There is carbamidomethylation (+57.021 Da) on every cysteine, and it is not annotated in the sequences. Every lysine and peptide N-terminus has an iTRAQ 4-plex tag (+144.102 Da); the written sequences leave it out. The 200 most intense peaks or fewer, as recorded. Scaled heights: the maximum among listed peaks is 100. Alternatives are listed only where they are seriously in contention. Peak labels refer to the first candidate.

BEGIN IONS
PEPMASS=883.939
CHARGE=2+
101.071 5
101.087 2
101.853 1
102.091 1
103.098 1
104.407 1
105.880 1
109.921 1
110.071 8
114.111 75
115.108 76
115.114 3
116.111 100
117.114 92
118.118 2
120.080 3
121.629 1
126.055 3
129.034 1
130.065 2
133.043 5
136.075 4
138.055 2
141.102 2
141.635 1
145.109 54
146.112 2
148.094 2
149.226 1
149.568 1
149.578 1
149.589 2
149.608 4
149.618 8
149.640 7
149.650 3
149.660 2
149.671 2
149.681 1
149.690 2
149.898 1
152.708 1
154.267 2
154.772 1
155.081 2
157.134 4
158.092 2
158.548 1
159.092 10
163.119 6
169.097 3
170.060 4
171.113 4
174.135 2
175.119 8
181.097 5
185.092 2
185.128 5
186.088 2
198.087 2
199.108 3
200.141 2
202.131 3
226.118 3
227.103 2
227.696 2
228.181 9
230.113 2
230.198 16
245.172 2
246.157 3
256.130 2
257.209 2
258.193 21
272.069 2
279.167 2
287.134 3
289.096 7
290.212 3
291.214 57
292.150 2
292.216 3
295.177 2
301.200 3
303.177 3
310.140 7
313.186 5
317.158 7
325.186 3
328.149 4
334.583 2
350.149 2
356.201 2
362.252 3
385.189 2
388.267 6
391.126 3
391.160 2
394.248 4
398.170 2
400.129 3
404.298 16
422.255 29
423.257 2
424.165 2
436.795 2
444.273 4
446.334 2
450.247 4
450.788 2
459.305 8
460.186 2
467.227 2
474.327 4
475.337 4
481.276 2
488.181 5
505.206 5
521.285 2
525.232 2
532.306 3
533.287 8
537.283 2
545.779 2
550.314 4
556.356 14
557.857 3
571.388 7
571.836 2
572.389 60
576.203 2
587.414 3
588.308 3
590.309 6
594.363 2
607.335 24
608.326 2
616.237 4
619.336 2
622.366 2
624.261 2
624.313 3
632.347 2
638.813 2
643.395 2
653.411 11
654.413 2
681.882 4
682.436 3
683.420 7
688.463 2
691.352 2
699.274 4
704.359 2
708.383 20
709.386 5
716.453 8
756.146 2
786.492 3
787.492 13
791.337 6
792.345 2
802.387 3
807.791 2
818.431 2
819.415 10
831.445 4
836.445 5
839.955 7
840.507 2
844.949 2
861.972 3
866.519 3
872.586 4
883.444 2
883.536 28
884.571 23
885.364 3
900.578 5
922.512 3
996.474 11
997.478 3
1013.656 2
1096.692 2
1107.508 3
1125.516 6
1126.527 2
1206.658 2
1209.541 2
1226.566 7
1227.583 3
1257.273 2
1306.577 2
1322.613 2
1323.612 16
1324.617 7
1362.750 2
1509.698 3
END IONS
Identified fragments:
101.071: Q immonium
114.111: reporter ion
115.108: reporter ion
115.114: reporter ion
116.111: reporter ion
117.114: reporter ion
118.118: reporter ion M+1
133.043: C(cam) immonium
145.109: intact tag
146.112: intact tag M+1
159.092: W immonium
230.198: a1
258.193: b1
287.134: internal QTG
291.214: y1
292.216: y1 M+1
310.140: internal PTE-H2O
328.149: internal PTE
385.189: internal WPT
391.126: internal TEC
422.255: y2
423.257: y2 M+1
444.273: b2
488.181: internal PTEC
532.306: y3-H2O
533.287: y3-NH3
550.314: y3
590.309: y4-NH3
607.335: y4
616.237: internal PTECQ
691.352: y5-NH3
708.383: y5
709.386: y5 M+1
818.431: y6-H2O
819.415: y6-NH3
836.445: y6
996.474: y7
997.478: y7 M+1
1107.508: y8-H2O
1125.516: y8
1126.527: y8 M+1
1209.541: y9-NH3
1226.566: y9
1306.577: y10-NH3
1323.612: y10
1324.617: y10 M+1
1509.698: y11
First choice: IWPTECQTGQMK
Match confidence: 99%
Modified residues: only the fixed ones | Chemical formula: C71[13C]6H123N19[15N]2O22S2 | Calculated mass: 1765.8735 Da | Matched intensity: 56% | Cleavages seen: 11 of 11 | Source protein: Cilia- and flagella-associated protein 52 (Cfap52, Q5F201) | Species: Mus musculus

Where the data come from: The analysed material came from Mus musculus. Experimental condition: material: sperm; itraq mix: Cmtm4 knockout and wild type. The peptides result from digestion with trypsin. The measurements were made on Q Exactive.